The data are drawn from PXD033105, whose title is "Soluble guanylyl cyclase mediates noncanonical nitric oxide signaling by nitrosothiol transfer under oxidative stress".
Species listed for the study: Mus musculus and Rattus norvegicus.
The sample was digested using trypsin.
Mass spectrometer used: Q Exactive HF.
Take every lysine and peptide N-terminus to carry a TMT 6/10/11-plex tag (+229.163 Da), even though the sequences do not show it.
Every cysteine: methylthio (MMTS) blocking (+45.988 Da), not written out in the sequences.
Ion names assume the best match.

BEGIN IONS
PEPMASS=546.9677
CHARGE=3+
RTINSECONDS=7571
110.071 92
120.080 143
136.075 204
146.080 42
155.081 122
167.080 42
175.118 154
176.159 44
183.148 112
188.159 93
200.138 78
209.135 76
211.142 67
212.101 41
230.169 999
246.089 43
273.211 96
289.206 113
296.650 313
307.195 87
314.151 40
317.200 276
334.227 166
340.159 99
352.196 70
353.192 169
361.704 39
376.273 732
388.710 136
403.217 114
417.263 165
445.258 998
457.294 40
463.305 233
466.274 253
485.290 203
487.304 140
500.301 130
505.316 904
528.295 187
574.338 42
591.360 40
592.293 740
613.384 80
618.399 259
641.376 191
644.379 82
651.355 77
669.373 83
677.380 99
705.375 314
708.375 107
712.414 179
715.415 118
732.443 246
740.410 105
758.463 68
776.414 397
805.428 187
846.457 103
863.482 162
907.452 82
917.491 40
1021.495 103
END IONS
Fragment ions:
mz,ion
376.273,y1
505.316,y2
618.399,y3
732.443,y4
863.482,y5
317.200,b1
445.258,b2
592.293,b3
705.375,b4
776.414,b5
907.452,b6
1021.495,b7
487.304,y2-H2O
715.415,y4-NH3
846.457,y5-NH3
917.491,y6-NH3
528.295,b3-CH4SO
641.376,b4-CH4SO
712.414,b5-CH4SO
289.206,a1
417.263,a2
677.380,a4
246.089,int(MN)
230.169,intact tag
Candidate: SQM(+15.99)LAMNIEK (0.99)
Mods: oxidation on M3 | Error: -4.5 ppm | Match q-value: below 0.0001 | Observed mass: 1637.881 Da | Order not fixed by the main ion series: none